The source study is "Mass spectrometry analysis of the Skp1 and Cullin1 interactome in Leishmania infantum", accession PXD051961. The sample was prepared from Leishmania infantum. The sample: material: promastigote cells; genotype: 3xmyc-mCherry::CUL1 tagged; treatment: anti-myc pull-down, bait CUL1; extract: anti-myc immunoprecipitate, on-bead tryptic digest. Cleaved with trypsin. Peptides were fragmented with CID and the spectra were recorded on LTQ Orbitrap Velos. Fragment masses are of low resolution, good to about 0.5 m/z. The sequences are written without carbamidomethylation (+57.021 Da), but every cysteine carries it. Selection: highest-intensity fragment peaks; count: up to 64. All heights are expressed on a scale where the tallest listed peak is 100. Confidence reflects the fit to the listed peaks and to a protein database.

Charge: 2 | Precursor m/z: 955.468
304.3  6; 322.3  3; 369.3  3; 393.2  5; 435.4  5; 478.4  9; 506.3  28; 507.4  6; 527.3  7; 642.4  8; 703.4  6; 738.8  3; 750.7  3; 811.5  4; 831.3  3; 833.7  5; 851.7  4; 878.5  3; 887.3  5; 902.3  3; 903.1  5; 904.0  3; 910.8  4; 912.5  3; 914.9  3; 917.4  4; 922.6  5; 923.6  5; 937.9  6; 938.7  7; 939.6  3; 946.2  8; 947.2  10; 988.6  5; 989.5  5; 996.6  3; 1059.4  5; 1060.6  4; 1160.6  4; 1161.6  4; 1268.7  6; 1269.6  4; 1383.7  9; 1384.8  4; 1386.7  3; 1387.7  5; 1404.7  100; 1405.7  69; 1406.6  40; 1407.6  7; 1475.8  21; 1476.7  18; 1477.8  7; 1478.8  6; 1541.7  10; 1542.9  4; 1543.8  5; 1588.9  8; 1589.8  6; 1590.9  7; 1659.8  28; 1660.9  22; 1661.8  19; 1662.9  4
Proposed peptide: HIALAPFTAACDDASPPR
Probability: 0.99
PTMs: only the fixed ones | Matched intensity: 67% | Bond coverage: 11 of 17 | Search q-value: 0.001 | Order taken from the database: H1-I2, P6-F7, C11-D12, A14-S15, P16-R18
Interpreted peaks:
mz,ion
304.3,b3-H2O
322.3,b3
369.3,y3
435.4,b4
478.4,a5
506.3,b5
507.4,b5 M+1
527.3,y5
642.4,y6
851.7,b8
917.4,y8
922.6,b9
988.6,y9
1059.4,y10
1160.6,y11
1161.6,y11 M+1
1268.7,b12
1269.6,b12 M+1
1383.7,b13
1384.8,b13 M+1
1386.7,y13-H2O
1387.7,y13-NH3
1404.7,y13
1405.7,y13 M+1
1475.8,y14
1476.7,y14 M+1
1541.7,b15
1588.9,y15
1589.8,y15 M+1
1659.8,y16
1660.9,y16 M+1